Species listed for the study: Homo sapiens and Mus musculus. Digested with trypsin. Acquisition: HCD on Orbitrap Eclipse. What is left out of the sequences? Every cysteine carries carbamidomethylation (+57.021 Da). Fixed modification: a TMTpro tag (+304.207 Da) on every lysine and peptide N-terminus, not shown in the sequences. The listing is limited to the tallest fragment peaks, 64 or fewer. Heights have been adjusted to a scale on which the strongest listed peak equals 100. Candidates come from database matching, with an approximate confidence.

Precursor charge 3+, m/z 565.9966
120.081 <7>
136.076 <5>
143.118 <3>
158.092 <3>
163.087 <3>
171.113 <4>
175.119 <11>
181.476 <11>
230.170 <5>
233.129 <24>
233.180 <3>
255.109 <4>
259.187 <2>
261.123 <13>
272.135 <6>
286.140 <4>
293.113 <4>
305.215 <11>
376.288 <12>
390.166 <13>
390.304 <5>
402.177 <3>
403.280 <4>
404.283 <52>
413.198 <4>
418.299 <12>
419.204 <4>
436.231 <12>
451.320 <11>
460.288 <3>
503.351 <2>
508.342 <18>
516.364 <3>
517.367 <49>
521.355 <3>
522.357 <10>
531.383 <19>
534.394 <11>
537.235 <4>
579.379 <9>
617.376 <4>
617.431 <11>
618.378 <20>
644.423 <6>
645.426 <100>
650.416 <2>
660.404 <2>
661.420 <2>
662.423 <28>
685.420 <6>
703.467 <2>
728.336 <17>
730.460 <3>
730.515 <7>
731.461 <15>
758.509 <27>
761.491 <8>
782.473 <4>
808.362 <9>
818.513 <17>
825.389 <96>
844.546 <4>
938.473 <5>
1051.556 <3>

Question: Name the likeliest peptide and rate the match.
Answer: VLQIIPYEFNR
Posterior probability: 0.99
Could also be: none

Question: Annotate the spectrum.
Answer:
175.119,y1+
436.231,y3+
728.336,y5+
825.389,y6+
413.198,y6++
938.473,y7+
1051.556,y8+
404.283,b1+
517.367,b2+
645.426,b3+
758.509,b4+
158.092,y1-NH3+
272.135,y2-NH3+
419.204,y3-NH3+
808.362,y6-NH3+
376.288,a1+
617.431,a3+
730.515,a4+
233.129,internal PY-CO
261.123,internal PY
293.113,internal YE
390.166,internal PYE
537.235,internal PYEF
120.081,Imm-F
136.076,Imm-Y
305.215,intact tag